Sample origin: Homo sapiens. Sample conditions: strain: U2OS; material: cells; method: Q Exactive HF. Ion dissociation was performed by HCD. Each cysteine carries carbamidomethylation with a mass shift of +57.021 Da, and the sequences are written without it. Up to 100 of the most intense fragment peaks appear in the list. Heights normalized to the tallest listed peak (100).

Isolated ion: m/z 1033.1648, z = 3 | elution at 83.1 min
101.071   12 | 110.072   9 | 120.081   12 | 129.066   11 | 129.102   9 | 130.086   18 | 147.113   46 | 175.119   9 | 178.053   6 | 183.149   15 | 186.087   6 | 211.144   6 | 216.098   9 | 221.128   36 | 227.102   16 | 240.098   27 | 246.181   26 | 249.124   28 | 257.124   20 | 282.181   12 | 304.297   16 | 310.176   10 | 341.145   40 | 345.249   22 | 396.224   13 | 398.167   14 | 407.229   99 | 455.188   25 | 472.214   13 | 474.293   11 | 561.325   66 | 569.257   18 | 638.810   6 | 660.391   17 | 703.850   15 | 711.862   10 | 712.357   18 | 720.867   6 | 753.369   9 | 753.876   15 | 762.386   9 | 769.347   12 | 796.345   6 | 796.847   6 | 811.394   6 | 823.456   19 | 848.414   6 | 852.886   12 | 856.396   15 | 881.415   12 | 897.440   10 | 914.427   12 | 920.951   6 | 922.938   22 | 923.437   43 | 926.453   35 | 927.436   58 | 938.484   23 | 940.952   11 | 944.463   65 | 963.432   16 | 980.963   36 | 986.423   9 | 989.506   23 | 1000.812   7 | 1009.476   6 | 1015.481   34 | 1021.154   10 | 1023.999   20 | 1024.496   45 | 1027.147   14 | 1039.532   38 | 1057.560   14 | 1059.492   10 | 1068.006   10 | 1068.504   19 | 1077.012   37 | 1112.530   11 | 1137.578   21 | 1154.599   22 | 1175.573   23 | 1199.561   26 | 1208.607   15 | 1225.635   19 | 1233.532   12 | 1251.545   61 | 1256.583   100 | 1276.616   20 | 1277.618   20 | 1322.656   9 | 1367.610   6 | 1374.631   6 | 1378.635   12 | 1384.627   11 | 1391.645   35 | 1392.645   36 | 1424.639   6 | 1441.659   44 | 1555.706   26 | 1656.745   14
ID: (carb)-DGEKKCLAPIANTTNGQGCTDYVSEVVK
Estimated probability: 98%
Alternative assignments: none close
Modified residues: carbamylation on the N-terminus | Share of listed intensity explained: 45% | Cleavages seen: 16 of 27 | Protein match: Probable helicase senataxin (SETX, Q7Z333) | Taxon: Homo sapiens
Peak annotations:
m/z 101.071: imm Q
m/z 129.102: y1-H2O
m/z 130.086: y1-NH3
m/z 147.113: y1
m/z 183.149: PI-CO internal
m/z 186.087: AN internal
m/z 211.144: PI internal
m/z 216.098: NT internal
m/z 246.181: y2
m/z 282.181: LAP internal
m/z 345.249: y3
m/z 396.224: PIAN internal
m/z 455.188: b4-H2O
m/z 474.293: y4
m/z 561.325: y5
m/z 660.391: y6
m/z 712.357: b13-H2O(2+)
m/z 769.347: y14-H2O(2+)
m/z 823.456: y7
m/z 848.414: b16-H2O(2+)
m/z 856.396: b7-H2O
m/z 927.436: b8-H2O
m/z 938.484: y8
m/z 940.952: b18-H2O(2+)
m/z 963.432: y18-NH3(2+)
m/z 1024.496: b9-H2O
m/z 1027.147: parent-H2O(3+)
m/z 1039.532: y9
m/z 1068.006: y20-H2O(2+)
m/z 1068.504: y20-NH3(2+)
m/z 1077.012: y20(2+)
m/z 1112.530: y21(2+)
m/z 1137.578: b10-H2O
m/z 1199.561: y10
m/z 1208.607: b11-H2O
m/z 1256.583: y11
m/z 1322.656: b12-H2O
m/z 1367.610: y12-NH3
m/z 1424.639: y13-NH3
m/z 1441.659: y13
m/z 1555.706: y14
m/z 1656.745: y15